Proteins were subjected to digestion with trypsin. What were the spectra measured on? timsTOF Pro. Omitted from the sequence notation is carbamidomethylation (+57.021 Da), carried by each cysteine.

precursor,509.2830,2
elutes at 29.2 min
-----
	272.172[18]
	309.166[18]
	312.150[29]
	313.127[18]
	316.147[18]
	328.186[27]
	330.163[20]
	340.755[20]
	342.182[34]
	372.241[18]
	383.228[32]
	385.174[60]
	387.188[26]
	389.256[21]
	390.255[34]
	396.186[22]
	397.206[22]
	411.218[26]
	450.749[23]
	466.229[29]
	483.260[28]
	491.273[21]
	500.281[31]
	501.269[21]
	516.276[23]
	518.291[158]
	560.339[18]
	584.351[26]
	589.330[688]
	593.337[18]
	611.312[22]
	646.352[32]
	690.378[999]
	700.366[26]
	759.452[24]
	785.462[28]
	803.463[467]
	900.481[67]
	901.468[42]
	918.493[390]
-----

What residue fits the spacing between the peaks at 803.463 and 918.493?
A difference of 115.030 is observed; it matches aspartate (D), residue mass 115.027.

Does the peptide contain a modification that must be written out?
No.

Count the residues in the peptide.
Number of residues: 9.

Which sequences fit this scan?
#1 VDLTAETIR: 0.99

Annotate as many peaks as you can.
b3 328.186 | internal DLT 330.163 | y3 389.256 | b4-H2O 411.218 | y8-H2O 2+ 450.749 | y4-H2O 500.281 | y4-NH3 501.269 | y4 518.291 | y5 589.330 | b6-H2O 611.312 | y6 690.378 | y7-H2O 785.462 | y7 803.463 | y8-H2O 900.481 | y8-NH3 901.468 | y8 918.493